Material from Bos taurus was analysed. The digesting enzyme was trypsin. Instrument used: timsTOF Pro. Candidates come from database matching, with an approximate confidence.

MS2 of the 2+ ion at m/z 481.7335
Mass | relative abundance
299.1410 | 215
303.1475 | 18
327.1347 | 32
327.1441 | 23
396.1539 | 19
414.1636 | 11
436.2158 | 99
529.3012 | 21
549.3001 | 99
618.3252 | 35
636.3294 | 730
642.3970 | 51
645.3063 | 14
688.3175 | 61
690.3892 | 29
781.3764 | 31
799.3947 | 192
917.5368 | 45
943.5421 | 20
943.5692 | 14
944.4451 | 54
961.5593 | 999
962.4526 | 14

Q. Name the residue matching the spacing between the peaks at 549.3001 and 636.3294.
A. The interval measures 87.0293 and matches serine (S), residue mass 87.0320.

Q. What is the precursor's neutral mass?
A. Evaluating 2 × (m/z − 1.00728) gives 961.452 Da.

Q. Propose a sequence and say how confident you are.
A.
1. YYSISSSR, very high, 99%

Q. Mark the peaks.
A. 299.14 -> a2, 327.13 -> b2, 396.15 -> b3-H2O, 414.16 -> b3, 436.22 -> y4, 549.30 -> y5, 618.33 -> y6-H2O, 636.33 -> y6, 799.39 -> y7, 962.45 -> precursor

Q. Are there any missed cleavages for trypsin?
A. Missed cleavages: none.

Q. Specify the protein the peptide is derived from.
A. Nitric oxide synthase, inducible (NOS2, Q27995), residues 907 to 914.

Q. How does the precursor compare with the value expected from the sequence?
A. Computed m/z 481.7325, giving +2.0 ppm error.

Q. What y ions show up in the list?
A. y4, y5, y6 and y7.